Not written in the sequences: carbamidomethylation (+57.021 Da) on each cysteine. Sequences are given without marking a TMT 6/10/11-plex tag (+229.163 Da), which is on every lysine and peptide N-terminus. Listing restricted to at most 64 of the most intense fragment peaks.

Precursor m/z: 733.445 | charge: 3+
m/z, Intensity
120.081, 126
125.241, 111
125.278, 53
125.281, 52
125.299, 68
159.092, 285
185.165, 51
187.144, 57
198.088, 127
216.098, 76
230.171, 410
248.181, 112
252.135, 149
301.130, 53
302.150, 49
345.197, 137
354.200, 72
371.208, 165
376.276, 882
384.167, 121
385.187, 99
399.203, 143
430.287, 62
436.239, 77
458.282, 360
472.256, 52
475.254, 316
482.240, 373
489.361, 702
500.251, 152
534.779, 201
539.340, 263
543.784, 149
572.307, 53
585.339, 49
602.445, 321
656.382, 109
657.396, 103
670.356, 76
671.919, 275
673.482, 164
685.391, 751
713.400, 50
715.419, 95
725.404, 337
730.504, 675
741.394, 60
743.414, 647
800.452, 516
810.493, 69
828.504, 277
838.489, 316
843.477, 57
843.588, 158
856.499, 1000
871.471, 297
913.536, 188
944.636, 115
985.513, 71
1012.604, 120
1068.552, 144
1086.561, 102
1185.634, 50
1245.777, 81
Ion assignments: 376.276 (y1+ +K), 489.361 (y2+ +L), 602.445 (y3+ +I), 673.482 (y4+ +A), 730.504 (y5+ +G), 843.588 (y6+ +I), 944.636 (y7+ +T), 1245.777 (y10+ +PGF), 671.919 (y11++ +P), 345.197 (b1+ +D), 458.282 (b2+ +L), 656.382 (b4+ +PT), 743.414 (b5+ +S), 856.499 (b6+ +L), 725.404 (b5-H2O+), 838.489 (b6-H2O+), 430.287 (a2+), 715.419 (a5+), 828.504 (a6+), 252.135 (int PPG), 302.150 (int PGF), 399.203 (int PPGF), 500.251 (int PPGFT), 120.081 (imm(F)), 230.171 (whole tag)
Peptide: DLPTSLPPGFTIGAILK
How sure: 99%
Alternative assignments: none in contention
PTMs: only the fixed ones | Monoisotopic mass: 2197.3128 Da | Backbone bonds with an ion: 13 of 16 | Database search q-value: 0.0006 | Organism: Gadus morhua | Precursor neutral mass: 2197.313 Da | Order not shown by the fragments: P3-T4, P8-F10

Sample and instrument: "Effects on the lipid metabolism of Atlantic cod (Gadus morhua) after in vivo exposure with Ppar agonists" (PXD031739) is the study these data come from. Taxonomy: Gadus morhua. Liver lysed in urea, trypsin digested, TMT 10-plex labelled, high-pH reversed-phase fractionated into 8 fractions, 2-hour nano-LC gradient, Q Exactive HF. Conditions of this sample: material: liver. Protease for the digest: trypsin. Note that fragmentation was by HCD.